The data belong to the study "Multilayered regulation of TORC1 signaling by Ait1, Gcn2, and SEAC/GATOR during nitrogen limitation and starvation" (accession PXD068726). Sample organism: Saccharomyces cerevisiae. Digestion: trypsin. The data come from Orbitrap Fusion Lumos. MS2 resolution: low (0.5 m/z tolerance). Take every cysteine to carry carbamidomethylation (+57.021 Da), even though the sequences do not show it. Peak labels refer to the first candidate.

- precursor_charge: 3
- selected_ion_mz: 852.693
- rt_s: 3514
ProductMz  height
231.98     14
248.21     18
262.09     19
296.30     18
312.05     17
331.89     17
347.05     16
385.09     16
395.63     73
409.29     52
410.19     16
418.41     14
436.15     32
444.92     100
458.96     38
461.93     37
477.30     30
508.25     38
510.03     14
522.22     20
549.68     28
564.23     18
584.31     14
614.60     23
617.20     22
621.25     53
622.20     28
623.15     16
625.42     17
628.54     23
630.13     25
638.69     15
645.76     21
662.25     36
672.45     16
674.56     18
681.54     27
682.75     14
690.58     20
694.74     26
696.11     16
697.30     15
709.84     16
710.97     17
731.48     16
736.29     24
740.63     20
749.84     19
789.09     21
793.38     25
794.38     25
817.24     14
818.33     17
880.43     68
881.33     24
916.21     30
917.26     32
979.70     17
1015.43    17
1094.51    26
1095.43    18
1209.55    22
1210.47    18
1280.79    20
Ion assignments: y2 +TK (248.21), y5 +GGD (477.30), y6 +S (564.23), y7 +G (621.25), y8 +D (736.29), y9 +G (793.38), y10 +S (880.43), y12 +DV (1094.51), y13 +D (1209.55), b3 +NNR (385.09), b4 +H (522.22), b7 +S[+79.9663]AG (817.24), b7++ (409.29), b8++ +V (458.96), b9 +V (1015.43), b9++ (508.25), b12++ +TCA (674.56), b5-H3PO4++ (296.30), b6-H3PO4 (662.25), b6-H3PO4++ (331.89), b10-H3PO4++ (510.03), b12-H3PO4++ (625.42), b14-H3PO4++ (740.63), y7 M+1 (622.20), y10 M+1 (881.33), y12 M+1 (1095.43), y13 M+1 (1210.47)
Proposed sequence: NNRHS[+79.9663]AGVVTCADDVSGDGSGGDTK, probability 99%
Share of listed intensity explained: 44%; Bond coverage: 14 of 24; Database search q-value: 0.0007; Species: Saccharomyces cerevisiae; Neutral mass: 2555.057 Da; Residues whose order the peaks leave open: N1-R3, S5-G7, T10-A12, D14-V15, G21-D23, T24-K25